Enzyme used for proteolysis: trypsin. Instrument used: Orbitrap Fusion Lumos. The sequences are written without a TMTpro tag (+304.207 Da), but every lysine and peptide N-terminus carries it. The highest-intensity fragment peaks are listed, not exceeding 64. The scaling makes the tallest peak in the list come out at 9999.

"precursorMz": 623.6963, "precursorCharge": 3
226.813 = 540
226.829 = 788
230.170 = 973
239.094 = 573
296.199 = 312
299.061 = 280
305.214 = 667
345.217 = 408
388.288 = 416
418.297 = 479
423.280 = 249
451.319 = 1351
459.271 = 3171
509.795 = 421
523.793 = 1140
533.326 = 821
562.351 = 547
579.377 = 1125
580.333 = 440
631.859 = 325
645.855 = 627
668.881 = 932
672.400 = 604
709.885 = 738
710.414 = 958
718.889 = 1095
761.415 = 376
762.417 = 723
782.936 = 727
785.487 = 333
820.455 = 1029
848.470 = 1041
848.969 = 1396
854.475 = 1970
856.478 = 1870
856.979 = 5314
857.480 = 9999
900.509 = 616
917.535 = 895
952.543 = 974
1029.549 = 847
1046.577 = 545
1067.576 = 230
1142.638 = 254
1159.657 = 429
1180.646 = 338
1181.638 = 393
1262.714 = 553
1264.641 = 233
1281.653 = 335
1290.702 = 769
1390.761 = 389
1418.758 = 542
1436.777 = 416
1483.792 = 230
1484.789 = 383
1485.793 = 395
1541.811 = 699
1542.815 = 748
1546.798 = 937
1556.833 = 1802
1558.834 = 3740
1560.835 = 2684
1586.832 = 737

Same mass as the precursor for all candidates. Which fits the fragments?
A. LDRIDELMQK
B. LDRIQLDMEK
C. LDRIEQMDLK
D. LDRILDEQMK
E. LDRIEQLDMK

Answer: A
Matched b and y ions per candidate: 20 for A, 9 for B, 9 for C, 12 for D and 9 for E.

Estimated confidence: secure
Peak assignments:
mz,ion
305.214,tag ion
345.217,b3^2
418.297,b1
451.319,y1
459.271,b5^2
523.793,b6^2
533.326,b2
562.351,y2-NH3
579.377,y2
580.333,b7^2
645.855,b8^2
668.881,y8^2
672.400,b3-NH3
709.885,b9^2
710.414,y3
785.487,b4-NH3
900.509,b5-NH3
917.535,b5
952.543,y5
1029.549,b6-NH3
1046.577,b6
1067.576,y6
1142.638,b7-NH3
1159.657,b7
1180.646,y7
1262.714,a8
1290.702,b8
1390.761,a9
1418.758,b9